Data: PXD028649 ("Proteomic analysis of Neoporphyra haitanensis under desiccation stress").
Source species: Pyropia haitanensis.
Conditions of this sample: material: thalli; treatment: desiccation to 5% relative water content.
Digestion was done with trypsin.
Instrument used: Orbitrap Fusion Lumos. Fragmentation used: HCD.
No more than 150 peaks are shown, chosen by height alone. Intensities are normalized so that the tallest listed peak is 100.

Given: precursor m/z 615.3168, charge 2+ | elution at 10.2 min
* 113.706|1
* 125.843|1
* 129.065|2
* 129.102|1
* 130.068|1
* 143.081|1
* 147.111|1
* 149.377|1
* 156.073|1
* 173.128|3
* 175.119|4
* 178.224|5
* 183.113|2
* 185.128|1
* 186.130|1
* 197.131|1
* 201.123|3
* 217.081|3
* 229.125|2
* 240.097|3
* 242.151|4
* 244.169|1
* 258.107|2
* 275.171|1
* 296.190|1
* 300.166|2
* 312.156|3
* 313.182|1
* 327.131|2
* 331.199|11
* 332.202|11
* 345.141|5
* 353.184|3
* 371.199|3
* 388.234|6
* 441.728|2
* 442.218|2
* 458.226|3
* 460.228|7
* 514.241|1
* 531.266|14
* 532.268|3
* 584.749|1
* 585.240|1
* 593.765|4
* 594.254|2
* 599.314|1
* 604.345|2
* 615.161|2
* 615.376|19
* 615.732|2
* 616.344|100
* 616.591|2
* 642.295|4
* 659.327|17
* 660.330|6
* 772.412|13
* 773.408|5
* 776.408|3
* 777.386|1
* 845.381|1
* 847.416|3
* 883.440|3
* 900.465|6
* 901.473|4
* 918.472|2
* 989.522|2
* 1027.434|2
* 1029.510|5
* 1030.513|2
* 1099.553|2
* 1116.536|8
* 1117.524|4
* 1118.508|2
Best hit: ISEQLQAGNNR
Probability correct: 99%
Other possibilities: none close
Molecular formula: C49H84N18O19
Calculated monoisotopic mass: 1228.6160 Da
Intensity explained: 39%
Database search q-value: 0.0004
From protein: Uncharacterized protein (I4F81_004421, A0ACC3BUX2)
Precursor neutral mass: 1228.619 Da
Explained peaks: 129.065 int(AG) | 173.128 a(2) | 175.119 y(1) | 183.113 b(2)-H2O | 201.123 b(2) | 217.081 int(SE) | 240.097 int(EQ-H2O) | 242.151 int(QL) | 258.107 int(EQ) | 312.156 b(3)-H2O | 327.131 int(SEQ-H2O) | 345.141 int(SEQ) | 442.218 y(8)-NH3 2+ | 458.226 b(4) | 460.228 y(4) | 514.241 y(5)-NH3 | 531.266 y(5) | 532.268 y(5) M+1 | 642.295 y(6)-NH3 | 659.327 y(6) | 660.330 y(6) M+1 | 772.412 y(7) | 773.408 y(7) M+1 | 883.440 y(8)-NH3 | 900.465 y(8) | 901.473 y(8) M+1 | 1029.510 y(9) | 1030.513 y(9) M+1 | 1116.536 y(10)